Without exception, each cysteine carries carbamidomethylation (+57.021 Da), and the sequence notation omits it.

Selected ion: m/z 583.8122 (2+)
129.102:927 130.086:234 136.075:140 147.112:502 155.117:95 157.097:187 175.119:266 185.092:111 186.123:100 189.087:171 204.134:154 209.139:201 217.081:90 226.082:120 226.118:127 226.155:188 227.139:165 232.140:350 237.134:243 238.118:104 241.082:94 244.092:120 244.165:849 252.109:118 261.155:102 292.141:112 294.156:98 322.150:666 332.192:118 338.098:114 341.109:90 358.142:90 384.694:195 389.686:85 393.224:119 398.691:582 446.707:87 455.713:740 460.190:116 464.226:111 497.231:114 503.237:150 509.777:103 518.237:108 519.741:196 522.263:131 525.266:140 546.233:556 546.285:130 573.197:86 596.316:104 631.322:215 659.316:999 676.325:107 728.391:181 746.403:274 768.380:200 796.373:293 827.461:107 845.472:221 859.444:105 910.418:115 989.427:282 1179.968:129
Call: (+26)-SAHVTVSGGTPK, probability 0.90
PTMs: an acetaldehyde adduct on the N-terminus | Monoisotopic mass: 1165.6091 Da | Bonds covered: 7 of 11 | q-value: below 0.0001 | Protein match: Nucleolar and spindle-associated protein 1 (NUSAP1, Q9BXS6) | Position in protein: 305-316 | Protein's organism: Homo sapiens | Precursor neutral mass: 1165.610 Da | Residues the ladder does not order: S1-A2, S7-T10
Peak identities:
129.102 927 y1-H2O
130.086 234 y1-NH3
136.075 140 ?
147.112 502 y1
155.117 95 ?
157.097 187 a2
175.119 266 ?
185.092 111 b2
186.123 100 ?
189.087 171 ?
204.134 154 ?
209.139 201 ?
217.081 90 ?
226.082 120 ?
226.118 127 ?
226.155 188 y2-H2O
227.139 165 y2-NH3
232.140 350 ?
237.134 243 ?
238.118 104 ?
241.082 94 ?
244.092 120 ?
244.165 849 y2
252.109 118 ?
261.155 102 ?
292.141 112 ?
294.156 98 a3
322.150 666 b3
332.192 118 ?
338.098 114 ?
341.109 90 ?
358.142 90 ?
384.694 195 ?
389.686 85 ?
393.224 119 ?
398.691 582 ?
446.707 87 ?
455.713 740 ?
460.190 116 ?
464.226 111 ?
497.231 114 ?
503.237 150 ?
509.777 103 ?
518.237 108 ?
519.741 196 ?
522.263 131 b5
525.266 140 ?
546.233 556 ?
546.285 130 y6
573.197 86 ?
596.316 104 ?
631.322 215 ?
659.316 999 ?
676.325 107 ?
728.391 181 y8-H2O
746.403 274 y8
768.380 200 ?
796.373 293 ?
827.461 107 y9-H2O
845.472 221 y9
859.444 105 ?
910.418 115 ?
989.427 282 ?
1179.968 129 ?

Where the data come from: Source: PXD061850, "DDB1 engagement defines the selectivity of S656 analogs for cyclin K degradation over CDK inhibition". organism=Homo sapiens. Sample details: strain: OCI-AML5; material: cells. Protease for the digest: trypsin. Tandem mass spectra were obtained on Q Exactive HF by means of HCD fragmentation.